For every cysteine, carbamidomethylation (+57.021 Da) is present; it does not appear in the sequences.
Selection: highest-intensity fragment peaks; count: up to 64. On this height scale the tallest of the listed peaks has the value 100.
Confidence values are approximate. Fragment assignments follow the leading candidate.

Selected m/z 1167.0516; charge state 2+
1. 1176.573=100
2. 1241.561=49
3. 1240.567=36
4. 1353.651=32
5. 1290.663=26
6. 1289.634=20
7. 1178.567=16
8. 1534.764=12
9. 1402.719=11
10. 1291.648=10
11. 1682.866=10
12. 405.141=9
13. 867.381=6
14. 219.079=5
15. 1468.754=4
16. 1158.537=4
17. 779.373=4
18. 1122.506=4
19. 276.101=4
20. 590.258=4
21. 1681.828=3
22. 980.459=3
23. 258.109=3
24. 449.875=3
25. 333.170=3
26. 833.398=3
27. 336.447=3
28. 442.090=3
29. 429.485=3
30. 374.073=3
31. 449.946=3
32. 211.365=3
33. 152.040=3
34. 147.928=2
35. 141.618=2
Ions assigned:
* 1240.567 = y12
* 1353.651 = y13 +L
* 867.381 = b7
* 980.459 = b8 +I
* 1291.648 = b11 +LPT
* 779.373 = y7-CH4SO
* 1176.573 = y12-CH4SO
* 1158.537 = prec-NH3++
* 1241.561 = y12 13C
Best candidate: LAMQEFM[+15.9949]ILPTGAASFSEAM[+15.9949]R [40%] or LAM[+15.9949]QEFMILPTGAASFSEAM[+15.9949]R [20%]
These differ only in where the modification sits.
Neutral mass: 2332.089 Da

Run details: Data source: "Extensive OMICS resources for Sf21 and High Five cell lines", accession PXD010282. Species listed for the study: Spodoptera frugiperda and Trichoplusia ni. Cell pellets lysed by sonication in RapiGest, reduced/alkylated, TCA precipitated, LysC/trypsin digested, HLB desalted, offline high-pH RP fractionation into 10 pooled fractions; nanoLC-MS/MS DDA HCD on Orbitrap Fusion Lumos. Sample details: strain: High Five; material: cells; extract: tryptic peptides, high pH reversed-phase prefractionated; method: MaxQuant Andromeda peak list, HCD FTMS. Protein cleavage by trypsin. Multiply charged fragments may be listed at their singly charged m/z, since the data were charge-deconvoluted.